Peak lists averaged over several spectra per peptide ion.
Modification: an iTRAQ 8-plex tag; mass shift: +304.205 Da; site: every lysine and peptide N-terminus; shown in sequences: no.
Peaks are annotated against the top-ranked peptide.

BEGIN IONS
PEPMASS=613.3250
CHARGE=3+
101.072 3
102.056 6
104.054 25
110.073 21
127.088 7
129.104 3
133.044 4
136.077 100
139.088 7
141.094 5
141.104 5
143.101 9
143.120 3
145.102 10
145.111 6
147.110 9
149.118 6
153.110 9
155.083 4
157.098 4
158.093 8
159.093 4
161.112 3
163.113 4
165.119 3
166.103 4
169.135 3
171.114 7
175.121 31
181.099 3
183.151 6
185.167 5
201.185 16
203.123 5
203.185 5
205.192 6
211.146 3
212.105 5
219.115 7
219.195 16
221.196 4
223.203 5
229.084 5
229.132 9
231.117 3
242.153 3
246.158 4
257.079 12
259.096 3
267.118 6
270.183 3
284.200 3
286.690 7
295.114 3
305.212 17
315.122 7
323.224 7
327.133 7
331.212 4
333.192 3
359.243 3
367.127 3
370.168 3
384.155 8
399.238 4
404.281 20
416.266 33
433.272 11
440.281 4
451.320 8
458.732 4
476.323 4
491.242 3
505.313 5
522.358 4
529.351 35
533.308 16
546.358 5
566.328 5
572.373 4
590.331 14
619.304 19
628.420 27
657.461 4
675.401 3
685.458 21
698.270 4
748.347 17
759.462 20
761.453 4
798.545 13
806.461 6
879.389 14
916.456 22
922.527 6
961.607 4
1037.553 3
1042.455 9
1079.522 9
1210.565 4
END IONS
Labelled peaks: y1 +R (175.12) | y2 +A (246.16) | y3 +L (359.24) | y4 +G (416.27) | y5 +I (529.35) | y6 +V (628.42) | y7 +M (759.46) | y8 +Y (922.53) | y9 +D (1037.55) | b2 +PM (533.31) | b3 +G (590.33) | b6 +PND (916.46) | b7 +Y (1079.52) | b8 +M (1210.57) | y1-NH3 (158.09) | y2-NH3 (229.13) | y4-NH3 (399.24) | a2 (505.31) | int(GP-CO) (127.09) | int(IG-CO) (143.12) | int(GP) (155.08) | int(IG) (171.11) | int(MV-CO) (203.12) | int(PN) (212.11) | int(MV) (231.12) | int(GLA) (242.15) | int(YM-CO) (267.12) | int(VIG) (270.18) | int(IGL) (284.20) | int(YM) (295.11) | int(PND) (327.13) | int(GPND) (384.16) | immonium M (104.05) | immonium Y (136.08) | tag ion (305.21)
Likeliest peptide: PMGPNDYMVIGLAR
How sure: very strong
Mods: only the fixed ones
Calculated mass: 1836.9533 Da
Share of listed intensity explained: 51%
Bonds covered: 11 of 13
Source protein: PTS system mannose-specific EIIAB component (manX, P69797)
Taxon: Escherichia coli
Order not fixed by the main ion series: P1-M2, P4-N5

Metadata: The sample was obtained from Escherichia coli. Method used for fragmentation: HCD.